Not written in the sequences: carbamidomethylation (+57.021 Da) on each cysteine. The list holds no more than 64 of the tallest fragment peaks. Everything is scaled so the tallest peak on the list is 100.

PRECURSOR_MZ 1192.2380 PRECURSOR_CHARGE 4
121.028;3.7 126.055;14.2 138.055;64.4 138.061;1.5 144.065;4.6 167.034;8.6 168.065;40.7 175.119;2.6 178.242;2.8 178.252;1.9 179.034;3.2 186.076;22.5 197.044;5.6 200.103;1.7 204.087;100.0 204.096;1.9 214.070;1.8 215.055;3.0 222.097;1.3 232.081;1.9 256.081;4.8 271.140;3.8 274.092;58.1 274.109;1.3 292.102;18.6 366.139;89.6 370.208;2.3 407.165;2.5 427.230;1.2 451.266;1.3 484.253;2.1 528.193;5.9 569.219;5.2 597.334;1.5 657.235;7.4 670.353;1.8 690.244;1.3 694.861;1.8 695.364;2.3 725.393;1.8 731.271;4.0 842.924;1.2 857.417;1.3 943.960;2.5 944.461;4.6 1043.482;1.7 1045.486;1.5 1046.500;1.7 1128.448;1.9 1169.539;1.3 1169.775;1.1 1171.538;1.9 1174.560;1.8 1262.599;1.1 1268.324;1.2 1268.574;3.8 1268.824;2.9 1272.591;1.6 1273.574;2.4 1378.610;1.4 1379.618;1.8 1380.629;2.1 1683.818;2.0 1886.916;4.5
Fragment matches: no ion series assigned
Rank 1: no reliable match
Precursor neutral mass: 4764.923 Da

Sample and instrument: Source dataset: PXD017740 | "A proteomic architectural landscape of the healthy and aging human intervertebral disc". Origin (species): Homo sapiens. Sample conditions: material: intervertebral disc; extract: 4M guanidine hydrochloride extract, tryptic peptides; fraction: high pH reversed-phase fraction 2. The protease used was trypsin. The instrument in this experiment was Orbitrap Fusion Lumos; ions were fragmented by HCD.